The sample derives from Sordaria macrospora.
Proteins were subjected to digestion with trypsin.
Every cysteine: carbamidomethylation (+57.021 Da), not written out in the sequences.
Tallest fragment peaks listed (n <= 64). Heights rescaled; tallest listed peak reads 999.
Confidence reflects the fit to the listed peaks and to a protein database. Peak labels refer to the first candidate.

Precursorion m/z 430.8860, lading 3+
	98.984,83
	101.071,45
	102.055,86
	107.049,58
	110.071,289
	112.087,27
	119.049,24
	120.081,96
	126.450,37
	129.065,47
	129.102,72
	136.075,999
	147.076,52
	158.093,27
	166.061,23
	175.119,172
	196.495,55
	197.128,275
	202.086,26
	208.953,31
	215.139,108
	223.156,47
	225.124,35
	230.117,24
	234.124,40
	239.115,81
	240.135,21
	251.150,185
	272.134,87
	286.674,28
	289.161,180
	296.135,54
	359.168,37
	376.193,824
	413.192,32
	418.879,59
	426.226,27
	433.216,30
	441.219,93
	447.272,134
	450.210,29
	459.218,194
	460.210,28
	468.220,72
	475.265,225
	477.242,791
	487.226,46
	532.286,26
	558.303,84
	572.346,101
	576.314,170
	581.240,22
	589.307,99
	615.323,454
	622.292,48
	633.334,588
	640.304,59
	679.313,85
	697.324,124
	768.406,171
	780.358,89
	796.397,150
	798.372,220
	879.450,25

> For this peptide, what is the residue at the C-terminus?
Arginine (R).

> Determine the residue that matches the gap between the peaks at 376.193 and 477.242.
The difference is 101.049, which corresponds to threonine (T), residue mass 101.048.

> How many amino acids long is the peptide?
It has 11 residues.

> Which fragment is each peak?
y1 (175.119), y2 (289.161), y3 (376.193), y4 (477.242), y5 (640.304), y6 (697.324), y7 (798.372), y8++ (468.220), y1-NH3 (158.093), y2-NH3 (272.134), y3-NH3 (359.168), y4-NH3 (460.210), y4-H2O++ (230.117), y5-H2O (622.292), y6-H2O (679.313), y7-H2O (780.358), y8-H2O++ (459.218), b2-H2O (225.124), b4-H2O (475.265), b5-H2O (576.314), b6-H2O (633.334), b7-H2O (796.397), a1 (102.055), a2 (215.139), int. LH-CO (223.156), int. HT (239.115), int. LH (251.150), int. HTG (296.135), immonium H (110.071), immonium R-NH3 (112.087), immonium Y (136.075)

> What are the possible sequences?
ELLHTGYTSNR [0.99]

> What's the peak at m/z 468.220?
m/z 468.220 is identified as y8++, representing the last 8 residues (HTGYTSNR), charge 2+.

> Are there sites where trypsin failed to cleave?
Zero.

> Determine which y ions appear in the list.
y1, y2, y3, y4, y5, y6, y7 and y8.